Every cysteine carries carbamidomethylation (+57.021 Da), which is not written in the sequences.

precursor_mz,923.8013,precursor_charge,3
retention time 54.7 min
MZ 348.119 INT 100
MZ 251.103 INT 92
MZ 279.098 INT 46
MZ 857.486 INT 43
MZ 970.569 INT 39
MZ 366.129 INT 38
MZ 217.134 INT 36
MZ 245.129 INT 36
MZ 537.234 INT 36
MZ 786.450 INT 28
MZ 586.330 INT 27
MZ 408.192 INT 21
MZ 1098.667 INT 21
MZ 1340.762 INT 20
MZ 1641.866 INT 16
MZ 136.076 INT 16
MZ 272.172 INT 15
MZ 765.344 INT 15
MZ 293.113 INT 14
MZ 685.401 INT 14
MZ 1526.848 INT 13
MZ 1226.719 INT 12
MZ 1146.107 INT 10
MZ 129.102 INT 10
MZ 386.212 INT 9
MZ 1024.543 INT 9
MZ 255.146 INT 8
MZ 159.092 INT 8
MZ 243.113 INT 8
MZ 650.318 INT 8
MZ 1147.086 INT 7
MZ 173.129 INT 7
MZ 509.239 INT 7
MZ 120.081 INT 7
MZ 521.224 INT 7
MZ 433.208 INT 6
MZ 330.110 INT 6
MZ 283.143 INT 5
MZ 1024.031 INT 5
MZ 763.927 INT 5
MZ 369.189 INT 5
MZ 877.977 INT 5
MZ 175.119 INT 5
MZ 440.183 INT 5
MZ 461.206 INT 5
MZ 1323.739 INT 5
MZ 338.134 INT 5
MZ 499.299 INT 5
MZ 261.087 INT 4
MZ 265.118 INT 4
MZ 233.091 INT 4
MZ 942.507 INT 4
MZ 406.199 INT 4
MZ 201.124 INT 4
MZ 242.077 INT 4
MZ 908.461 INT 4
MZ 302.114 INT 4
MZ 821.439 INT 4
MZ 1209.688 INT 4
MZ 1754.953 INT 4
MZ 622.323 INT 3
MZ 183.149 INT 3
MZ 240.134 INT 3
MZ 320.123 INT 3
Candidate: DYSLPFYEIDWNQKLATVSLNPR (prob. 0.99)
Calculated monoisotopic mass: 2768.3810 Da
Precursor error: +0.4 ppm
Order not fixed by the main ion series: D1-Y2, P5-F6
Annotated peaks: y1 at 175.119, y2 at 272.172, y3 at 386.212, y4 at 499.299, y5 at 586.330, y6 at 685.401, y7 at 786.450, y8 at 857.486, y9 at 970.569, y10 at 1098.667, y11 at 1226.719, y12 at 1340.762, y13 at 1526.848, y13²⁺ at 763.927, y14 at 1641.866, y14²⁺ at 821.439, y15 at 1754.953, y15²⁺ at 877.977, y16²⁺ at 942.507, y17²⁺ at 1024.031, y19²⁺ at 1146.107, b2 at 279.098, b3 at 366.129, y2-NH3 at 255.146, y3-NH3 at 369.189, y11-NH3 at 1209.688, y12-NH3 at 1323.739, b2-H2O at 261.087, b3-H2O at 348.119, b4-H2O at 461.206, a2 at 251.103, a3 at 338.134, int. SL-CO at 173.129, int. SL at 201.124, int. PF-CO at 217.134, int. PF at 245.129, int. YE-CO at 265.118, int. YE at 293.113, int. DW at 302.114, int. YEI at 406.199, int. PFY at 408.192, int. FYE at 440.183, int. YEID at 521.224, int. PFYE at 537.234, int. PFYEI at 650.318, int. PFYEID at 765.344, imm(F) at 120.081, imm(Y) at 136.076, imm(W) at 159.092

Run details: Conditions of this sample: run type: standard. Acquired with HCD fragmentation. The sample consists of synthetic peptides.